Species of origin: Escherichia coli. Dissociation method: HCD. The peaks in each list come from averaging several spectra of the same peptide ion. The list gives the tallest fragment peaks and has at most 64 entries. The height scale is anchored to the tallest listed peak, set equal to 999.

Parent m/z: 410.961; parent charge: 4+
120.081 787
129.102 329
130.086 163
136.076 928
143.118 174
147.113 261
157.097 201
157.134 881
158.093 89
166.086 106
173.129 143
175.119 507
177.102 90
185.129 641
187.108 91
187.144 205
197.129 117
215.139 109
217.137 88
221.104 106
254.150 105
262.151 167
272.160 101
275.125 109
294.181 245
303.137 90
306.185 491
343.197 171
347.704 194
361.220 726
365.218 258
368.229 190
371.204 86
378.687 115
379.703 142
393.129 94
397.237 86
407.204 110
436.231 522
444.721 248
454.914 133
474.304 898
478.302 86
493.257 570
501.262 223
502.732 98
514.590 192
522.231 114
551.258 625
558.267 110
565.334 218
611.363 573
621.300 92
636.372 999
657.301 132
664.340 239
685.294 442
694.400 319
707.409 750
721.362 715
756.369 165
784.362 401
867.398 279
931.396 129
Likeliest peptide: VDRYSYVM(ox)HLVSR (very high)
Mods: oxidation on M8; Calculated mass: 1639.8141 Da; Intensity explained: 34%; Protein's organism: Escherichia coli; Residues the ladder does not order: D2-R3, Y4-S5
Labelled peaks:
Y immonium	136.08
y1-NH3	158.09
y1	175.12
b3-H2O++	177.10
a2	187.11
y2	262.15
y5++	306.19
y6-CH4SO++	347.70
y3	361.22
b3	371.20
y6++	379.70
RYS internal	407.20
y4	474.30
y12+++	514.59
DRYS internal	522.23
y5	611.36
b5	621.30
y6-CH4SO	694.40
a6	756.37
b6	784.36